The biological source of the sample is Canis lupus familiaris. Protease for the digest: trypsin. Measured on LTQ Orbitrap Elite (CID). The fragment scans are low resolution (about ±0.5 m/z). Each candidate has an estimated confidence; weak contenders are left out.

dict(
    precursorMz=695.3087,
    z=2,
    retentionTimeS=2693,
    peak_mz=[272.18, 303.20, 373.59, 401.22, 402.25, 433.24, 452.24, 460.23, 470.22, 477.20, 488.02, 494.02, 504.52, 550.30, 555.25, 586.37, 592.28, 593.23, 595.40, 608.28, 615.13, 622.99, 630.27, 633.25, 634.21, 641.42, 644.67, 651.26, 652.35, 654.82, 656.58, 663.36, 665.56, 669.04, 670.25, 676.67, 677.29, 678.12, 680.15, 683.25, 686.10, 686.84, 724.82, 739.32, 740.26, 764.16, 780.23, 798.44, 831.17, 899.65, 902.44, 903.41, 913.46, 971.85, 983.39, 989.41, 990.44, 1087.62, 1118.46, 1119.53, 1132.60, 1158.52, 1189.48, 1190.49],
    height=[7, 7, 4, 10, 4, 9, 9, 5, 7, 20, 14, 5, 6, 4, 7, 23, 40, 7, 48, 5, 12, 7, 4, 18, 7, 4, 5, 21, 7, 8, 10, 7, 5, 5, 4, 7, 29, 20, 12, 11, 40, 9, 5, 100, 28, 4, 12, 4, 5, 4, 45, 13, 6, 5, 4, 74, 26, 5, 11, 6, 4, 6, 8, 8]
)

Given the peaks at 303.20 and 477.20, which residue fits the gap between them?
Measured gap 174.00 versus residue mass 174.05: a match to cysteine (C) with propionamide.

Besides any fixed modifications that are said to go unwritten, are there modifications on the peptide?
Reportable modification: yes; propionamide on C9.

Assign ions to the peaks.
b_3 272.18
y_3 303.20
b_4 401.22
b_5-H2O 470.22
y_4 477.20
y_10-H2O^2+ 586.37
y_5 592.28
y_5 isotope 593.23
y_10^2+ 595.40
b_6-H2O 633.25
b_6-H2O isotope 634.21
b_6 651.26
b_6 isotope 652.35
parent-H2O^2+ 686.10
y_6 739.32
y_6 isotope 740.26
b_7 798.44
y_7 902.44
y_7 isotope 903.41
b_8 913.46
y_8 989.41
y_8 isotope 990.44
y_9 1118.46
y_9 isotope 1119.53
b_10 1158.52
y_10 1189.48

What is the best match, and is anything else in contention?
SLAESYFDC[Propionamide]AGR - high

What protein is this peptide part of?
Glutathione S-transferase LANCL1 (LANCL1, A0A8C0SMD9), residues 16 to 27.

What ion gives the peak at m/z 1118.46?
That's y_9 at m/z 1118.46, in other words the last 9 residues (ESYFDCAGR), charge 1+.

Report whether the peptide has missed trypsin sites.
Count: 0.